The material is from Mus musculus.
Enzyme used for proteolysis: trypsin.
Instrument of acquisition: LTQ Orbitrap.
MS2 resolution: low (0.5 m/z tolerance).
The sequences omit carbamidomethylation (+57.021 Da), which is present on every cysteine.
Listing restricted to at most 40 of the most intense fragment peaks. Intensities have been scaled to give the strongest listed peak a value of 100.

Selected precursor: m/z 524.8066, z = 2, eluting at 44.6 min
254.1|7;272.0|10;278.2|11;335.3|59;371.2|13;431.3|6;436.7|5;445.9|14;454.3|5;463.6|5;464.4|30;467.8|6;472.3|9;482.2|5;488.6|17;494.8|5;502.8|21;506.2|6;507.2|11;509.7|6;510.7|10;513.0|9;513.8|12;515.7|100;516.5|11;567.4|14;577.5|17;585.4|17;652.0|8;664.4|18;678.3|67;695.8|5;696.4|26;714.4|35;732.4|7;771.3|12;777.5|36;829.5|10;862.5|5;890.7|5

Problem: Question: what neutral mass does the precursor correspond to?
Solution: With 1.00728 as the proton mass, (m/z − 1.00728) × 2 = 1047.599 Da.

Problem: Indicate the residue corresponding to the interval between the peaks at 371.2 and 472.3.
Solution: Observed difference: 101.1. Matching residue: threonine (T). Residue mass: 101.0.

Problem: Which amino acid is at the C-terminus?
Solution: That is arginine (R).

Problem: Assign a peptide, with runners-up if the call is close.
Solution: GTIVTIEGPR[+6.0201] (very high)

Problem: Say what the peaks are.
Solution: 254.1 [b3-H2O] | 272.0 [b3] | 278.2 [y2] | 335.3 [y3] | 371.2 [b4] | 445.9 [y8++] | 454.3 [b5-H2O] | 464.4 [y4] | 472.3 [b5] | 515.7 [p-H2O++] | 567.4 [b6-H2O] | 577.5 [y5] | 585.4 [b6] | 678.3 [y6] | 696.4 [b7-H2O] | 714.4 [b7] | 771.3 [b8] | 777.5 [y7] | 890.7 [y8]